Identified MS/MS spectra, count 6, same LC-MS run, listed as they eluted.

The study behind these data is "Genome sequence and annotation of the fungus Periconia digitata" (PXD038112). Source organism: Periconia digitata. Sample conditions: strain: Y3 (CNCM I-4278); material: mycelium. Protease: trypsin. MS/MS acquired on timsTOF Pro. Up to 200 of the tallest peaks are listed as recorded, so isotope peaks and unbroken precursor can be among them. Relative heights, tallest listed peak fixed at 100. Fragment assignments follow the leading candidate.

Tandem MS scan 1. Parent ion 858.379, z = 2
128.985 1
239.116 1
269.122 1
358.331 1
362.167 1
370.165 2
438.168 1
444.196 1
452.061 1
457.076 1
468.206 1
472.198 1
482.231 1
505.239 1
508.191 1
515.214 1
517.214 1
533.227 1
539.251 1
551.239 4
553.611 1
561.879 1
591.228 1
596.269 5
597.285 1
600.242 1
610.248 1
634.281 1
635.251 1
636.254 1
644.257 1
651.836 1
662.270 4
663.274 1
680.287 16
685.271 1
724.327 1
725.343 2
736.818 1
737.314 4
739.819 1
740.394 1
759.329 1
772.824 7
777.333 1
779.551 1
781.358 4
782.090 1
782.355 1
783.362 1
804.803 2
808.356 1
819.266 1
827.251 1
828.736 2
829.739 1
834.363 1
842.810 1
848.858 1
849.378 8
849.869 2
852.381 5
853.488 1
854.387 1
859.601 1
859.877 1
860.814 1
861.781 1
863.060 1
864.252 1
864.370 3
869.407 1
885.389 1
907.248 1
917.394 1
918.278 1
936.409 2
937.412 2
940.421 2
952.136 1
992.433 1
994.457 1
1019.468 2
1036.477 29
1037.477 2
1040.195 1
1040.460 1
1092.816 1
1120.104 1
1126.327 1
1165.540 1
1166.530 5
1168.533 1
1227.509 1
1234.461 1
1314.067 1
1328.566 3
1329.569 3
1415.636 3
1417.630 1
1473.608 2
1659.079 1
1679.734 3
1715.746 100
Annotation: y4+ = 482.231; y5+ = 539.251; y6+ = 596.269; y8+ = 724.327; y9+ = 781.358; y10+ = 852.381; y12+ = 1036.477; y13+ = 1165.540; y14+ = 1328.566; y15+ = 1415.636; y16++ = 736.818; b6+ = 551.239; b7+ = 680.287; b8+ = 777.333; b9+ = 864.370; b11+ = 992.433; y12-NH3+ = 1019.468; b5-H2O+ = 370.165; b6-H2O+ = 533.227; b7-H2O+ = 662.270; b8-H2O+ = 759.329; b10-H2O+ = 917.394; parent-H2O++ = 849.378; parent-NH3++ = 849.869; parent+ = 1715.746; b7-H2O+ M+1 = 663.274; y9+ M+1 = 782.355; y12+ M+1 = 1037.477; y14+ M+1 = 1329.569
Candidate: TAAGSYEPSAGGAGGYSGR (probable, 90%)
Modifications: none

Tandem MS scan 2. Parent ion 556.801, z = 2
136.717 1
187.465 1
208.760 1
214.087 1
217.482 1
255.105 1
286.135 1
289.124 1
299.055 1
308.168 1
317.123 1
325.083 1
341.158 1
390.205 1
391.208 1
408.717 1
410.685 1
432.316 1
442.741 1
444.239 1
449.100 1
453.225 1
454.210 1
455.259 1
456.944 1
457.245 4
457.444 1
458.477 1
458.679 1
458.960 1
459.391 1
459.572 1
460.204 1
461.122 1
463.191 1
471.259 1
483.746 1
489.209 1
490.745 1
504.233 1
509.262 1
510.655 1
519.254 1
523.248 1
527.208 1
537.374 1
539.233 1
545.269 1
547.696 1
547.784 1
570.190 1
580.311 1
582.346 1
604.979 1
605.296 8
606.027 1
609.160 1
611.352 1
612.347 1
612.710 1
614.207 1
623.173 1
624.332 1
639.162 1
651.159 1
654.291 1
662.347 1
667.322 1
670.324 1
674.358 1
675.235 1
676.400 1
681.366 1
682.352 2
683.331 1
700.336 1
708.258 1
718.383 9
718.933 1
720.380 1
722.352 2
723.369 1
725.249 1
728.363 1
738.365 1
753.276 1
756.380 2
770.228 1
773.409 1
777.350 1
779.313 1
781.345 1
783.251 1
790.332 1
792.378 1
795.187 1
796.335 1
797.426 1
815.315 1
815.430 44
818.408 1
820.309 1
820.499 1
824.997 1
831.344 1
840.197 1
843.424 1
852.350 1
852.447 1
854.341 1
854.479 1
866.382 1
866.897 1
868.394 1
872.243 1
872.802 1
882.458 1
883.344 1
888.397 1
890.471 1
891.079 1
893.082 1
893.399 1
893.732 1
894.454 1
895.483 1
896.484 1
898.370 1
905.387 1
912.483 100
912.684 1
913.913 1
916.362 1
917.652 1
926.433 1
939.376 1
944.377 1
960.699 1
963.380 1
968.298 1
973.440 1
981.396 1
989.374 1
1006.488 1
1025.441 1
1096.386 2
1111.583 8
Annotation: y3+ = 390.205; y5+ = 605.296; y6+ = 718.383; y7+ = 815.430; y8+ = 912.483; y7-H2O+ = 797.426; PPLSQT internal = 624.332
Candidate: SIPPLSQTNR (probable, 90%)
Modifications: none

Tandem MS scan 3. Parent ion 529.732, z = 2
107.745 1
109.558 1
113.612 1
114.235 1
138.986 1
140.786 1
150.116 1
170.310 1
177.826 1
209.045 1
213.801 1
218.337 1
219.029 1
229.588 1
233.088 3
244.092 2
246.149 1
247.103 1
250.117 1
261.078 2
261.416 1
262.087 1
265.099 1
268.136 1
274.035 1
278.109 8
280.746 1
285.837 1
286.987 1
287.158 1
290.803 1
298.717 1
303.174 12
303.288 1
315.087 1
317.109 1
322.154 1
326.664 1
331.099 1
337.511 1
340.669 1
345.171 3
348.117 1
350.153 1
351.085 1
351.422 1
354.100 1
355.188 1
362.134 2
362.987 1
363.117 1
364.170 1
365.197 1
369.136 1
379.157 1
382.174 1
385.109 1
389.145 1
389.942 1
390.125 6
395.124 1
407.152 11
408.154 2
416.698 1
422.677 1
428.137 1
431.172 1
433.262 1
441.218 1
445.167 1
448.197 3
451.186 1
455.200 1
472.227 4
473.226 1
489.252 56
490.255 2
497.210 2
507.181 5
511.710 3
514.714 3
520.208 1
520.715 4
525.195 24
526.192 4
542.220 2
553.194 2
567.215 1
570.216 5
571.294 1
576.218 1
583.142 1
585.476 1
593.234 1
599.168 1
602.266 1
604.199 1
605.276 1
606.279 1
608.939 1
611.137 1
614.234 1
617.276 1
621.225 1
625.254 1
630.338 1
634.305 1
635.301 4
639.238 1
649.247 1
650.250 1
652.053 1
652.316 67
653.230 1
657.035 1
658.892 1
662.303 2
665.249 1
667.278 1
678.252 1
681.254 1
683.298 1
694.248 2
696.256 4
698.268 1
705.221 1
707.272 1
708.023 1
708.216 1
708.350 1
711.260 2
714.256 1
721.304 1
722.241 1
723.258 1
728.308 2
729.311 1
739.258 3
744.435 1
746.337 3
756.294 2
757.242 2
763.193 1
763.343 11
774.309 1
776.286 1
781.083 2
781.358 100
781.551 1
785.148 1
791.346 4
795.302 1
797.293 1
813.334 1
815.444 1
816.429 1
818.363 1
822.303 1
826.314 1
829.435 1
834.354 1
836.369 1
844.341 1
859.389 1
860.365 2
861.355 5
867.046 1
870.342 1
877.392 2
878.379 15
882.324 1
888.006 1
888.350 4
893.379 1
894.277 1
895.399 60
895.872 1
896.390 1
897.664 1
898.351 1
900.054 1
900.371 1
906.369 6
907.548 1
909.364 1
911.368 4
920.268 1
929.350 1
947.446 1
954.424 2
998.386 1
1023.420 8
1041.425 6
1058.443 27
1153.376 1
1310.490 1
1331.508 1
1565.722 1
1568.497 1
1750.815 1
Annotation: y3+ = 303.174; y4+ = 489.252; y5+ = 652.316; y5++ = 326.664; y6+ = 781.358; y7+ = 895.399; b2+ = 278.109; b3+ = 407.152; b4+ = 570.216; b5+ = 756.294; y4-NH3+ = 472.227; y6-H2O+ = 763.343; y6-H2O++ = 382.174; y7-H2O+ = 877.392; y7-NH3+ = 878.379; b3-H2O+ = 389.145; b3-NH3+ = 390.125; b4-NH3+ = 553.194; b6-H2O+ = 795.302; a2+ = 250.117; a3+ = 379.157; a4+ = 542.220; NE internal = 244.092; NEYW internal = 593.234; b3+ M+1 = 408.154; y4-NH3+ M+1 = 473.226; y4+ M+1 = 490.255
Candidate: YNEYWGAR (confident, 99%)
Modifications: none

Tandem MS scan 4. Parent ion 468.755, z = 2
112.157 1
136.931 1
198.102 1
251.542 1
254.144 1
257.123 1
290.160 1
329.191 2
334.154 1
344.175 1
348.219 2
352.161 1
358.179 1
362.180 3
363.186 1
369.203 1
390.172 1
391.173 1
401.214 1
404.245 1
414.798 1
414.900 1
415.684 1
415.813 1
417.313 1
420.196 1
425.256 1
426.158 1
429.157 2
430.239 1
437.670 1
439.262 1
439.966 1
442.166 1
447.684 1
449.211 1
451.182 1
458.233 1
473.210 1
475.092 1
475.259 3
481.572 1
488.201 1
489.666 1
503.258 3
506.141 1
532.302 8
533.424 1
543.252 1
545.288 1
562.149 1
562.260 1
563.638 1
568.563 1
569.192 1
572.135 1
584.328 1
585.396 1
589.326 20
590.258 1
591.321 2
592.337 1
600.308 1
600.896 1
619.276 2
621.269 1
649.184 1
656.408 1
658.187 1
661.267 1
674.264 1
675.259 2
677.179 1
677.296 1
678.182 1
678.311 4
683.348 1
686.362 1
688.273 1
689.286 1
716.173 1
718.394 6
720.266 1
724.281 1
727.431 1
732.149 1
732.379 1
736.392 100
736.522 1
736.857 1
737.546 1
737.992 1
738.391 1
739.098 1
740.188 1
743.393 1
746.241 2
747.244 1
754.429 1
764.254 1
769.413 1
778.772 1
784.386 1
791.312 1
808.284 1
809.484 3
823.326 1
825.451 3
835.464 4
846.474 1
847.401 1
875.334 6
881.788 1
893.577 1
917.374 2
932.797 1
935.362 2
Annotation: y4+ = 404.245; y6+ = 532.302; y7+ = 589.326; y8+ = 736.392; y9+ = 835.464; y8-H2O+ = 718.394
Candidate: TVFGGAGISK (probable, 90%)
Modifications: none

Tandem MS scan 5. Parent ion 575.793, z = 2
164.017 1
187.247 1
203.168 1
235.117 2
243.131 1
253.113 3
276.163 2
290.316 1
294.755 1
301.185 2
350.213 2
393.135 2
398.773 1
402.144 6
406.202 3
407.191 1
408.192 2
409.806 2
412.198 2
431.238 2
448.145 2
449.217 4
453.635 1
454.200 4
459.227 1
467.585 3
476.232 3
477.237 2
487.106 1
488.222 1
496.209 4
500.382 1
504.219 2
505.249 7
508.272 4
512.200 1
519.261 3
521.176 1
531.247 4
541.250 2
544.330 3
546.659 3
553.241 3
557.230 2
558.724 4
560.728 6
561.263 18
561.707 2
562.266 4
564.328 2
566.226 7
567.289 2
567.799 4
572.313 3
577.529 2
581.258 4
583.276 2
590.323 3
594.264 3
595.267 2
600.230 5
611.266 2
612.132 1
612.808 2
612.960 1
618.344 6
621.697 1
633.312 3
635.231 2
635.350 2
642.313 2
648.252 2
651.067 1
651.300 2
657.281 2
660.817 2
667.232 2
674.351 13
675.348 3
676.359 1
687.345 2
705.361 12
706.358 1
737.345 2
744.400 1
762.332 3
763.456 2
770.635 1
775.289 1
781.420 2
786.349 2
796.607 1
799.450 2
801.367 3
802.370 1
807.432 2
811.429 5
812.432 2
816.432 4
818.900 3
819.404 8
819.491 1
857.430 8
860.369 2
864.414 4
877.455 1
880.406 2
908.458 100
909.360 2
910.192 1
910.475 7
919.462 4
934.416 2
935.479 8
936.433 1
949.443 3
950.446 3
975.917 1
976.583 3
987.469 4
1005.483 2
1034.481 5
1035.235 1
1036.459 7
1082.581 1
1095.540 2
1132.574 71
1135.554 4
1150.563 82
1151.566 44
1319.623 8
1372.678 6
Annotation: y3+ = 407.191; y5+ = 561.263; y6+ = 674.351; y7++ = 406.202; y8+ = 908.458; b2+ = 243.131; b5+ = 590.323; b7+ = 744.400; b4-H2O+ = 459.227; b5-H2O+ = 572.313; b8-H2O+ = 857.430; parent-NH3++ = 567.289; PHLPGM internal = 633.312; y5+ M+1 = 562.266; y6+ M+1 = 675.348
Candidate: ELPHLPGMEK (probable, 90%)
Modifications: none

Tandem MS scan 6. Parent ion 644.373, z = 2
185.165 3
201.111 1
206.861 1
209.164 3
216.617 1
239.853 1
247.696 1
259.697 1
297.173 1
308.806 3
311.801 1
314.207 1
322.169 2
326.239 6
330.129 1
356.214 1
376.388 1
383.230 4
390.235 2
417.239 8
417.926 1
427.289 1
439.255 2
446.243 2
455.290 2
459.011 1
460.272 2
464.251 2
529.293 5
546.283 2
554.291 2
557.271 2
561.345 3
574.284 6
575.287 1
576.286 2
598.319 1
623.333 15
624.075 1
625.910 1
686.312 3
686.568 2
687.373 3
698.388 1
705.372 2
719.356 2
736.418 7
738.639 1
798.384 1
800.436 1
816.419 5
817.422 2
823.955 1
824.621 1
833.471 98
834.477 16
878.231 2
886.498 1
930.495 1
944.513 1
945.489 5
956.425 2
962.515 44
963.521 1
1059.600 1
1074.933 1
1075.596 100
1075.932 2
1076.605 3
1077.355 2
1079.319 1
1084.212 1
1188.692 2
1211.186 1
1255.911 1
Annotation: y4+ = 460.272; y5+ = 623.333; y6+ = 736.418; y7+ = 833.471; y7++ = 417.239; y8+ = 962.515; y9+ = 1075.596; y10+ = 1188.692; b3+ = 326.239; b4+ = 455.290; y8-H2O+ = 944.513; y8-NH3+ = 945.489; y9-H2O++ = 529.293; a2+ = 185.165; a4+ = 427.289; ILE internal = 356.214; PLYAE internal = 574.284; PLYAE internal M+1 = 575.287; y7+ M+1 = 834.477; y8+ M+1 = 963.521; y9+ M+1 = 1076.605
Candidate: VILEPLYAELK (confident, 99%)
Modifications: none